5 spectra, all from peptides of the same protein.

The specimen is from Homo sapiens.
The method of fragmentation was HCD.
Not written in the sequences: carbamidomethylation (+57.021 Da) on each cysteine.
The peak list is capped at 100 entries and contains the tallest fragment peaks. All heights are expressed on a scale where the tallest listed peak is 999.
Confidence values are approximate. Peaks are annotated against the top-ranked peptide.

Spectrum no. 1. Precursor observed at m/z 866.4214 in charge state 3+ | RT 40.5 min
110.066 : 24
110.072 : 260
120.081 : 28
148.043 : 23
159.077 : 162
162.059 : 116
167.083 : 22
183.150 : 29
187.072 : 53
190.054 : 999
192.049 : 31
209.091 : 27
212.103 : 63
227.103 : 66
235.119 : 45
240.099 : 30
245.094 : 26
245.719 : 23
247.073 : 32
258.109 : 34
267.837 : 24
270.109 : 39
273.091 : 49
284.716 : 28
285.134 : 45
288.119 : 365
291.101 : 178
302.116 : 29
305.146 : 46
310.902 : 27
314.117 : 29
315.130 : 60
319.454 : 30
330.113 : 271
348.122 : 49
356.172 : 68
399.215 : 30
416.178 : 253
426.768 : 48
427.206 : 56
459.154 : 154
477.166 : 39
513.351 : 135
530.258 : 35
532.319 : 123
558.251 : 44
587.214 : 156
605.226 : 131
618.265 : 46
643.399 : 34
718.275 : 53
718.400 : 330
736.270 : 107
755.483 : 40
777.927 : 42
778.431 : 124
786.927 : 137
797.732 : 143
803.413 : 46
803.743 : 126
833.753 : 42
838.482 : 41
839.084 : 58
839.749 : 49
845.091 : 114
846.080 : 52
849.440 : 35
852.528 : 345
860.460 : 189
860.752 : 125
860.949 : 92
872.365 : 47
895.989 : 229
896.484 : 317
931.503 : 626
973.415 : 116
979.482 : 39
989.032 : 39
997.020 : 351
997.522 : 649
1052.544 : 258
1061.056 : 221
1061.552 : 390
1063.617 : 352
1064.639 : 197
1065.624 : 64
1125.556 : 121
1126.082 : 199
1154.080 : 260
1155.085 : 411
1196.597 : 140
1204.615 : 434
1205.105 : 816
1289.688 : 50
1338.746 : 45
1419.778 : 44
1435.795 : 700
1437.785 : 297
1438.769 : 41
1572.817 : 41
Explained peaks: H immonium (110.072) | F immonium (120.081) | internal-TG (159.077) | a(1) (162.059) | internal-GE (187.072) | b(1) (190.054) | internal-PN (212.103) | b(2)-CH4SO (227.103) | internal-HP (235.119) | internal-EQ-H2O (240.099) | internal-EQ (258.109) | internal-TGE-H2O (270.109) | b(2)-H2O (273.091) | internal-FH (285.134) | internal-TGE (288.119) | b(2) (291.101) | internal-GEQ (315.130) | b(3)-H2O (330.113) | b(3) (348.122) | internal-AFH (356.172) | internal-TGEQ (416.178) | y(7)²⁺ (426.768) | internal-AAFH (427.206) | b(4)-H2O (459.154) | b(4) (477.166) | y(4) (513.351) | y(9)²⁺ (532.319) | b(5)-H2O (587.214) | b(5) (605.226) | y(13)²⁺ (718.400) | b(6) (736.270) | y(6) (755.483) | y(14)-H2O²⁺ (777.927) | y(14)²⁺ (786.927) | precursor-CH4SO³⁺ (845.091) | y(7) (852.528) | y(15)²⁺ (860.460) | precursor-NH3³⁺ (860.752) | y(16)²⁺ (895.989) | y(16)²⁺ isotope (896.484) | y(17)²⁺ (931.503) | y(18)²⁺ (997.020) | y(18)²⁺ isotope (997.522) | y(19)-NH3²⁺ (1052.544) | y(19)²⁺ (1061.056) | y(19)²⁺ isotope (1061.552) | y(9) (1063.617) | y(20)²⁺ (1125.556) | y(21)²⁺ (1154.080) | y(22)²⁺ (1204.615) | y(12) (1338.746) | y(13) (1435.795)
Possible sequences:
1. [Acetyl]-M[Oxidation]TGEQMAAFHPSSTPNPLERPIK, probability 99%

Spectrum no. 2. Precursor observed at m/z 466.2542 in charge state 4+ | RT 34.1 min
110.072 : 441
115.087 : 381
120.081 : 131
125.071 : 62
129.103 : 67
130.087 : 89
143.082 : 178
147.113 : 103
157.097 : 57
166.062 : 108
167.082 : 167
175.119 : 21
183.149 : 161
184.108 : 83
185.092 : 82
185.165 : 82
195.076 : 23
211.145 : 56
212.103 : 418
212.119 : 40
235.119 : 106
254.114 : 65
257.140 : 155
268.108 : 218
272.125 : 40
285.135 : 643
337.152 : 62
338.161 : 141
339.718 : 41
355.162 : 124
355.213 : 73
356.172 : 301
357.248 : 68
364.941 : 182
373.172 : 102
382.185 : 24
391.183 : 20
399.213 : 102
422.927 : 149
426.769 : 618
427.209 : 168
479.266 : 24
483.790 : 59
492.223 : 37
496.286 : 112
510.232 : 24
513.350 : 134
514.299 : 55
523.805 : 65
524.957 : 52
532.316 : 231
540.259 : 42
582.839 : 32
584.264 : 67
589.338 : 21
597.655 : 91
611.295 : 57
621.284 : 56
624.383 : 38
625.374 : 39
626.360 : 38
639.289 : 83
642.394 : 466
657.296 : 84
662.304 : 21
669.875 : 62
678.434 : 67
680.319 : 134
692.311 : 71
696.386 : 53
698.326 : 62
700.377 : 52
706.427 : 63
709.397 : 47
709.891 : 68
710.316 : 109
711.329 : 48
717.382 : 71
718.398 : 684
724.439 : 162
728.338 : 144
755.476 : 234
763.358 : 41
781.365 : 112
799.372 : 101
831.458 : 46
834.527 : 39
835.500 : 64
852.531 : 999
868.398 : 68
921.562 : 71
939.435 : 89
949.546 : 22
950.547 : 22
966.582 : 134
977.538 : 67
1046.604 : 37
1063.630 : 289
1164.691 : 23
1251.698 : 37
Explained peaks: H immonium (110.072) | a(2) (115.087) | F immonium (120.081) | b(2)-H2O (125.071) | y(1)-H2O (129.103) | y(1)-NH3 (130.087) | b(2) (143.082) | y(1) (147.113) | internal-PS-CO (157.097) | internal-PS-H2O (167.082) | internal-PL-CO (183.149) | internal-PN-CO (184.108) | internal-PS (185.092) | internal-PL (211.145) | internal-PN (212.103) | internal-HP (235.119) | internal-PSS-H2O (254.114) | internal-FH-CO (257.140) | internal-PSS (272.125) | internal-FH (285.135) | y(9)³⁺ (355.213) | internal-AFH (356.172) | y(3) (357.248) | internal-PSST (373.172) | internal-FHP (382.185) | b(8)-H2O²⁺ (391.183) | a(4) (399.213) | y(7)²⁺ (426.769) | b(4) (427.209) | y(13)³⁺ (479.266) | y(8)²⁺ (483.790) | internal-PLER (496.286) | y(4) (513.350) | y(9)-NH3²⁺ (523.805) | y(14)³⁺ (524.957) | y(9)²⁺ (532.316) | y(10)²⁺ (582.839) | internal-PSSTPN (584.264) | y(16)³⁺ (597.655) | b(6) (611.295) | y(5)-H2O (624.383) | y(5)-NH3 (625.374) | y(11)²⁺ (626.360) | y(5) (642.394) | y(12)²⁺ (669.875) | b(7)-H2O (680.319) | b(7) (698.326) | internal-PLERPI (706.427) | y(13)-H2O²⁺ (709.397) | y(13)-NH3²⁺ (709.891) | y(13)²⁺ (718.398) | y(6) (755.476) | b(8)-H2O (781.365) | b(8) (799.372) | y(7)-H2O (834.527) | y(7)-NH3 (835.500) | y(7) (852.531) | y(8)-NH3 (949.546) | y(8)-NH3 isotope (950.547) | y(8) (966.582) | y(9)-NH3 (1046.604) | y(9) (1063.630) | y(10) (1164.691) | y(11) (1251.698)
Possible sequences:
1. AAFHPSSTPNPLERPIK, probability 99%

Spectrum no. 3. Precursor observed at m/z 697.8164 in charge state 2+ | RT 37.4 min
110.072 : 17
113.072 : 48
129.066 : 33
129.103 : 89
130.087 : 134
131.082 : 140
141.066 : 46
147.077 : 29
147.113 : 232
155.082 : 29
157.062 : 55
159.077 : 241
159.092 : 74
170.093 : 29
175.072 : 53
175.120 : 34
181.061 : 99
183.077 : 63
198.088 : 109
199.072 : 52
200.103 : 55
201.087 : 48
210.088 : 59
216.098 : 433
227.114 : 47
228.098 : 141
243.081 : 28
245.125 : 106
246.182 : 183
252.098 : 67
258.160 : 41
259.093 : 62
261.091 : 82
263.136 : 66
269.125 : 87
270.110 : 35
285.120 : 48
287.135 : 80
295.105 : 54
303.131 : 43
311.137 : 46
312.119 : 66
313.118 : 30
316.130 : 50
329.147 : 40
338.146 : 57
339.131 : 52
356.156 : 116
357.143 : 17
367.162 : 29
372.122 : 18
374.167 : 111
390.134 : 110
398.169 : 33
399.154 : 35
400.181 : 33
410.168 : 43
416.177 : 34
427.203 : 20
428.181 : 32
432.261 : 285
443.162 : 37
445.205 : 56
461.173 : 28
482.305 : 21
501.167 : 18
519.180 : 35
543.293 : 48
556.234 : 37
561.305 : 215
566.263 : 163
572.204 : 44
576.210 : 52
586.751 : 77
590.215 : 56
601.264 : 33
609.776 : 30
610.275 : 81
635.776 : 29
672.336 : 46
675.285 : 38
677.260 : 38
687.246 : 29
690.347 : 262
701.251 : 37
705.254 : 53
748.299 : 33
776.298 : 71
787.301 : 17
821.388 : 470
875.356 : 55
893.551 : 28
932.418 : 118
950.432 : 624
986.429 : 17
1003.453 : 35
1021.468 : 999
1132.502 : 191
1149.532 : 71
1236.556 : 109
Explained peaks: y(1)-H2O (129.103) | y(1)-NH3 (130.087) | a(2) (131.082) | b(2)-H2O (141.066) | internal-SS-CO (147.077) | y(1) (147.113) | internal-SS-H2O (157.062) | b(2) (159.077) | W immonium (159.092) | internal-SS (175.072) | internal-AE-H2O (183.077) | internal-SQ-H2O (198.088) | internal-QA (200.103) | internal-AE (201.087) | internal-SQ (216.098) | b(3)-H2O (228.098) | internal-EM-H2O (243.081) | y(2) (246.182) | internal-EE (259.093) | internal-EM (261.091) | internal-SQA-H2O (269.125) | internal-SSQ-H2O (285.120) | internal-SQA (287.135) | internal-SSQ (303.131) | internal-QAE-H2O (311.137) | internal-EW (316.130) | internal-QAE (329.147) | b(4)-H2O (356.156) | b(4)-NH3 (357.143) | internal-EME-H2O (372.122) | b(4) (374.167) | internal-EME (390.134) | internal-SQAE (416.177) | b(5)-NH3 (428.181) | y(3) (432.261) | b(5) (445.205) | internal-AEME (461.173) | internal-EMEE (519.180) | y(4)-H2O (543.293) | b(6)-H2O (556.234) | y(4) (561.305) | y(9)-H2O²⁺ (566.263) | internal-MEEW (576.210) | y(10)-H2O²⁺ (609.776) | y(10)-NH3²⁺ (610.275) | y(5)-H2O (672.336) | y(5) (690.347) | y(6) (821.388) | y(7)-H2O (932.418) | y(7) (950.432) | y(8)-H2O (1003.453) | y(8) (1021.468) | y(9)-NH3 (1132.502) | y(9) (1149.532) | y(10) (1236.556)
Possible sequences:
1. ASSQAEMEEWVK, probability 99%

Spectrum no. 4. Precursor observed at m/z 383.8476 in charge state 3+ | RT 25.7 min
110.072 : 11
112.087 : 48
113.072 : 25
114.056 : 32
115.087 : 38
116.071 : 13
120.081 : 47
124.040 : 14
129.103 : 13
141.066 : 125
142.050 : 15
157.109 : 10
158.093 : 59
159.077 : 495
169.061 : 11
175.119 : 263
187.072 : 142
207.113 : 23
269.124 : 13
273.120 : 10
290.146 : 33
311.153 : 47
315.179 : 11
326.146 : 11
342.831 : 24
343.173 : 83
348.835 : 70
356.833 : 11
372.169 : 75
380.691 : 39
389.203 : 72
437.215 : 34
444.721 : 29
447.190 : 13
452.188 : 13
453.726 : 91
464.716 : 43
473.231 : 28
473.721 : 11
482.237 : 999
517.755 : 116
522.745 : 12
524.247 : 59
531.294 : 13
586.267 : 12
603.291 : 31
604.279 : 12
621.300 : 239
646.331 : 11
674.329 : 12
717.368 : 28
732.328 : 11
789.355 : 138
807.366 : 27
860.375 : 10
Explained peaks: R-NH3 immonium (112.087) | F immonium (120.081) | y(1)-H2O (157.109) | y(1)-NH3 (158.093) | a(2) (159.077) | b(2)-H2O (169.061) | y(1) (175.119) | b(2) (187.072) | y(2)-NH3 (273.120) | y(2) (290.146) | y(5)²⁺ (311.153) | internal-GER (343.173) | y(6)-NH3²⁺ (380.691) | y(6)²⁺ (389.203) | y(3) (437.215) | y(7)-H2O²⁺ (444.721) | internal-PSFD (447.190) | y(7)²⁺ (453.726) | y(8)-H2O²⁺ (473.231) | y(8)-NH3²⁺ (473.721) | y(8)²⁺ (482.237) | y(9)²⁺ (517.755) | y(4) (524.247) | y(5)-H2O (603.291) | y(5)-NH3 (604.279) | y(5) (621.300)
Possible sequences:
1. DAGERPSFDR, probability 99%

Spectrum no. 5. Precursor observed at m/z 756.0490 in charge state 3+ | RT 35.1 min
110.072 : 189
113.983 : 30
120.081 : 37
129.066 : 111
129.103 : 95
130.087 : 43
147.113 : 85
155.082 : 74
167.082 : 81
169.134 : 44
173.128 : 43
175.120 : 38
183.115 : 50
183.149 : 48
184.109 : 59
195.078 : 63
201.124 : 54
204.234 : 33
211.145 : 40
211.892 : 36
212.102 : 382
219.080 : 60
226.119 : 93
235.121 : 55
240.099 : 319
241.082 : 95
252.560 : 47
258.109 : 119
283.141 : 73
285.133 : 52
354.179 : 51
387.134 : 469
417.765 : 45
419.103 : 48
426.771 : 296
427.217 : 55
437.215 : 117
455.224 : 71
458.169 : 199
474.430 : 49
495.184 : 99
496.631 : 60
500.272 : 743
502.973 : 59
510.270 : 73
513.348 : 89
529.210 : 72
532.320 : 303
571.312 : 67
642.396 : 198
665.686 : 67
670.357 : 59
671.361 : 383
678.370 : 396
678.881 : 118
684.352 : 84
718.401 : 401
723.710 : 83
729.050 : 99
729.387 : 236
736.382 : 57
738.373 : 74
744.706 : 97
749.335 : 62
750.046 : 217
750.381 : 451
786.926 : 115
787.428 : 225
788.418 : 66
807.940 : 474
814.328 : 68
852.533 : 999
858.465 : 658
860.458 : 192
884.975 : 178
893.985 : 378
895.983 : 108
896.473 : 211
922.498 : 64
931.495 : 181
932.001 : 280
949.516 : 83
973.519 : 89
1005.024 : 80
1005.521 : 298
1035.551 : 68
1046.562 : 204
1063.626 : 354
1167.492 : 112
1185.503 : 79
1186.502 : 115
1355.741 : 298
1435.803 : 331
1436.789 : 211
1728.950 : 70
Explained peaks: H immonium (110.072) | F immonium (120.081) | y(1)-H2O (129.103) | y(1)-NH3 (130.087) | y(1) (147.113) | internal-PL-CO (183.149) | internal-PN-CO (184.109) | internal-PL (211.145) | internal-PN (212.102) | internal-M[Oxidation]A (219.080) | internal-HP (235.121) | b(2)-H2O (240.099) | b(2)-NH3 (241.082) | b(2) (258.109) | internal-FH (285.133) | b(3)-H2O (387.134) | y(7)-H2O²⁺ (417.765) | y(7)²⁺ (426.771) | b(4)-H2O (458.169) | y(4) (513.348) | b(5)-H2O (529.210) | y(9)²⁺ (532.320) | y(5) (642.396) | y(13)²⁺ (718.401) | precursor-H2O³⁺ (750.046) | precursor-NH3³⁺ (750.381) | y(14)²⁺ (786.926) | b(7)-NH3 (814.328) | y(7) (852.533) | y(15)²⁺ (860.458) | y(16)²⁺ (895.983) | y(17)-H2O²⁺ (922.498) | y(17)²⁺ (931.495) | y(17)²⁺ isotope (932.001) | y(18)²⁺ (1005.024) | y(9) (1063.626) | b(11)-H2O (1185.503) | b(11)-NH3 (1186.502) | y(13) (1435.803)
Possible sequences:
1. EQM[Oxidation]AAFHPSSTPNPLERPIK, probability 99%

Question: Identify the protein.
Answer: Rho GTPase-activating protein 25 (ARHGAP25, P42331).

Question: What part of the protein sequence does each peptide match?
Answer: MTGEQMAAFHPSSTPNPLERPIK (27-49), EQMAAFHPSSTPNPLERPIK (30-49), AAFHPSSTPNPLERPIK (33-49), ASSQAEMEEWVK (133-144), DAGERPSFDR (215-224).

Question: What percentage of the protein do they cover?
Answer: covered=45; length=645 residues; coverage=7%